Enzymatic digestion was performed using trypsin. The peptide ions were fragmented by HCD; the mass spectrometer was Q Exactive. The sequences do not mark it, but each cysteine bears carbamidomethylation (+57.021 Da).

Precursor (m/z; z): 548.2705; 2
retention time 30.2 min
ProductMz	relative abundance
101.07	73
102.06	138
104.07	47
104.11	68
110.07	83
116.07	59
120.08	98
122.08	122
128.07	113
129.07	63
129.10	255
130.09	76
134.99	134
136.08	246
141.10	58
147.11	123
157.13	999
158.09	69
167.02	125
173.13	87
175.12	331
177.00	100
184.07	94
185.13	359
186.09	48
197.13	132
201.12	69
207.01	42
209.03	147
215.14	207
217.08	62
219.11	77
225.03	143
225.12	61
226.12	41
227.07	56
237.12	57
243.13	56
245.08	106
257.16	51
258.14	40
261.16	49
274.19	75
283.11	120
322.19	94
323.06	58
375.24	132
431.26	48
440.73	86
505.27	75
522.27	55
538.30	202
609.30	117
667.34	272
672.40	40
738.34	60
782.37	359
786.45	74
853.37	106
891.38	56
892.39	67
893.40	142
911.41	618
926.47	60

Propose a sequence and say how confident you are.
ALEDEYTVR
Probability correct: 0.99

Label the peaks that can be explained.
  157.13 a_2
  911.41 y_7
  185.13 b_2
  782.37 y_6
  175.12 y_1
  667.34 y_5
  136.08 Y immonium
  215.14 internal LE-CO
  538.30 y_4
  893.40 y_7-H2O
  102.06 E immonium
  375.24 y_3
  245.08 internal ED
  173.13 internal TV-CO
  274.19 y_2
  201.12 internal TV
  158.09 y_1-NH3
  217.08 internal ED-CO
  225.12 internal LE-H2O
  227.07 internal ED-H2O
  243.13 internal LE
  257.16 y_2-NH3

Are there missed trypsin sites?
None present.

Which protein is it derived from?
Calponin-homology (CH) domain-containing protein (A0A1I8IVP6), residues 331 to 339; it is shared, with other genes numbering 2.

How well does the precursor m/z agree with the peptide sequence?
+1.9 ppm, based on a calculated m/z of 548.2695.

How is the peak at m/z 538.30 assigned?
That's y_4 at m/z 538.30, in other words the last 4 residues (YTVR), charge 1+.